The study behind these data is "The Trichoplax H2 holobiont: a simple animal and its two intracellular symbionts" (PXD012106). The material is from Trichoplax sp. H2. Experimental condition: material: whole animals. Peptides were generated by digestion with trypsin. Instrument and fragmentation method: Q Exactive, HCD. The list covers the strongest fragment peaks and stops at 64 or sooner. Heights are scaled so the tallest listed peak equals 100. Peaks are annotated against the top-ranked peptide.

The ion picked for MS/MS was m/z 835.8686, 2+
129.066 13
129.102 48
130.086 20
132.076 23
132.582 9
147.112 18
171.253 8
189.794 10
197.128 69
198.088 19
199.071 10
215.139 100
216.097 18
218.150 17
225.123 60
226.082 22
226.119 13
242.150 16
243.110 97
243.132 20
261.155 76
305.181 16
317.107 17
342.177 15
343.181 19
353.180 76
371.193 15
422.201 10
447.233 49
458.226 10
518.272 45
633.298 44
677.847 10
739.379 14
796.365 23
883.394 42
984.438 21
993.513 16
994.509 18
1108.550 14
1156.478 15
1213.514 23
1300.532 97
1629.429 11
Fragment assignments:
y1: 147.112
y2: 261.155
y3: 447.233
y4: 518.272
y5: 633.298
y6: 796.365
y7: 883.394
y8: 984.438
y10: 1156.478
y11: 1213.514
y12: 1300.532
b2: 243.132
b3: 371.193
b4: 458.226
y1-18: 129.102
y1-17: 130.086
b2-18: 225.123
b3-18: 353.180
a2: 215.139
int. QS-18: 198.088
int. QS: 216.097
int. LQ: 242.150
int. SGGD: 317.107
Hits:
  ELQSGGDTSYDAWNK (confidence 0.99)
Calculated monoisotopic mass: 1669.7220 Da; Mass error: +0.4 ppm; Bond coverage: 12 of 14; Order not shown by the fragments: E1-L2, G6-D7